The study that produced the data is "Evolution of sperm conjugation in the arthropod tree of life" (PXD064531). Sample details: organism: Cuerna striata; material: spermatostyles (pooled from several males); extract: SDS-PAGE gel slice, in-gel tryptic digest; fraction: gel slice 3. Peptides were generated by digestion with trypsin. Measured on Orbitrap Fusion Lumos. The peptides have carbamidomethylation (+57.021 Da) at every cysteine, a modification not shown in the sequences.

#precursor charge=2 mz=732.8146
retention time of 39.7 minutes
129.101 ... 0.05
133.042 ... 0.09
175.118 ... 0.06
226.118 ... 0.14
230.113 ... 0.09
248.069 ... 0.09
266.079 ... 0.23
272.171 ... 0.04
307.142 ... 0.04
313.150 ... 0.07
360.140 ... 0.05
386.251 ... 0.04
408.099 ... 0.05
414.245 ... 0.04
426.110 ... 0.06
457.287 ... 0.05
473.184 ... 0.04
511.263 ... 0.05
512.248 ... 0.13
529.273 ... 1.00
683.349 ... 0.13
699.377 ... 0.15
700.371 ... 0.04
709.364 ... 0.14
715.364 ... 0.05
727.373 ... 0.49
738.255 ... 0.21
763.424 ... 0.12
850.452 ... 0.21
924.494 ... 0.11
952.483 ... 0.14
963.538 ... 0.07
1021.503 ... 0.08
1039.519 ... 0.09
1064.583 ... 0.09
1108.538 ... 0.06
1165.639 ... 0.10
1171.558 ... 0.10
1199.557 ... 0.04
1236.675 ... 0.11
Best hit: RSGLDPTPQSCCS
Est. probability: 0.99
Modifications: only the fixed ones; Molecular formula: C56H93N19O23S2; Calculated mass: 1463.6133 Da; Precursor error: +0.9 ppm; Bonds covered: 6 of 12; Source protein: Pyridine nucleotide-disulphide oxidoreductase dimerisation domain-containing protein (g.30872, A0A1B6FH36); Order not shown by the fragments: R1-L4, P6-T7, P8-Q9, C12-S13
Ion assignments: [(133.04, "immonium C(cam)"), (226.12, "internal PQ"), (248.07, "y2-H2O"), (266.08, "y2"), (313.15, "internal PQS"), (386.25, "a4"), (408.10, "y3-H2O"), (414.25, "b4"), (426.11, "y3"), (473.18, "internal PQSC"), (511.26, "b5-H2O"), (512.25, "b5-NH3"), (529.27, "b5"), (699.38, "a7"), (709.36, "b7-H2O"), (727.37, "b7"), (738.26, "y6"), (924.49, "a9"), (952.48, "b9"), (1021.50, "b10-H2O"), (1039.52, "b10"), (1171.56, "a11"), (1199.56, "b11")]